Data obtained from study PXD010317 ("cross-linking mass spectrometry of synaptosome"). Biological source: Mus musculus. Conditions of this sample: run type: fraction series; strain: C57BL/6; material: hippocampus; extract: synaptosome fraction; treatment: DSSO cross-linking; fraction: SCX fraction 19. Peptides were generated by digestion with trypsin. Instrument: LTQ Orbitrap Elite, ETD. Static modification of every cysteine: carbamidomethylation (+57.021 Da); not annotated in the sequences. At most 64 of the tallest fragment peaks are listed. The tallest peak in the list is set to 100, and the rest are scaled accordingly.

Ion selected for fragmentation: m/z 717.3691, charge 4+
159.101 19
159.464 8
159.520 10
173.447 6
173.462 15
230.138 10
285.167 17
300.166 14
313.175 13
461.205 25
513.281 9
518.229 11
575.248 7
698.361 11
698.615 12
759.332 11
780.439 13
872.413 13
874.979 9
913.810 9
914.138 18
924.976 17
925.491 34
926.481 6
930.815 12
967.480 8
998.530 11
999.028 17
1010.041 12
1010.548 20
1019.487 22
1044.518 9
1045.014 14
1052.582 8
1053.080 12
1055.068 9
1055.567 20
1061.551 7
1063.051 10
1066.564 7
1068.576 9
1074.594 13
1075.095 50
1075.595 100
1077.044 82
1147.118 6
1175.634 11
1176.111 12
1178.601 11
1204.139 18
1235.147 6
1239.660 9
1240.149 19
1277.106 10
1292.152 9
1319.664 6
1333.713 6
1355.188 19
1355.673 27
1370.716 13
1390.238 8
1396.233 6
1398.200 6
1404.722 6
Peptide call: [-17.0265]-QRDLIPGRRPEFGGPATFLSPGGACAR
Confidence in the match: near certain, 99%
Elemental formula: C125H196N40O36S; Theoretical neutral mass: 2865.4457 Da; Explained intensity: 35%; Backbone bonds with an ion: 13 of 26; From protein: Capping protein inhibiting regulator of actin like (Cracdl, E9Q3M9); Neutral mass: 2865.447 Da
Annotated peaks:
159.101 19 z1
159.464 8 n/a
159.520 10 n/a
173.447 6 n/a
173.462 15 n/a
230.138 10 z2
285.167 17 c2
300.166 14 n/a
313.175 13 n/a
461.205 25 z4
513.281 9 c4
518.229 11 z5
575.248 7 z6
698.361 11 n/a
698.615 12 n/a
759.332 11 z8
780.439 13 c7
872.413 13 z9
874.979 9 n/a
913.810 9 z26+++
914.138 18 z26+++ M+1
924.976 17 n/a
925.491 34 n/a
926.481 6 n/a
930.815 12 n/a
967.480 8 n/a
998.530 11 c18++
999.028 17 c18++ M+1
1010.041 12 n/a
1010.548 20 n/a
1019.487 22 z10
1044.518 9 z20++
1045.014 14 z20++ M+1
1052.582 8 n/a
1053.080 12 n/a
1055.068 9 c19++
1055.567 20 c19++ M+1
1061.551 7 n/a
1063.051 10 n/a
1066.564 7 n/a
1068.576 9 n/a
1074.594 13 n/a
1075.095 50 n/a
1075.595 100 n/a
1077.044 82 n/a
1147.118 6 c21++
1175.634 11 c22++
1176.111 12 n/a
1178.601 11 n/a
1204.139 18 c23++
1235.147 6 n/a
1239.660 9 c24++
1240.149 19 n/a
1277.106 10 n/a
1292.152 9 z25++
1319.664 6 c25++
1333.713 6 n/a
1355.188 19 c26++
1355.673 27 n/a
1370.716 13 n/a
1390.238 8 n/a
1396.233 6 n/a
1398.200 6 n/a
1404.722 6 n/a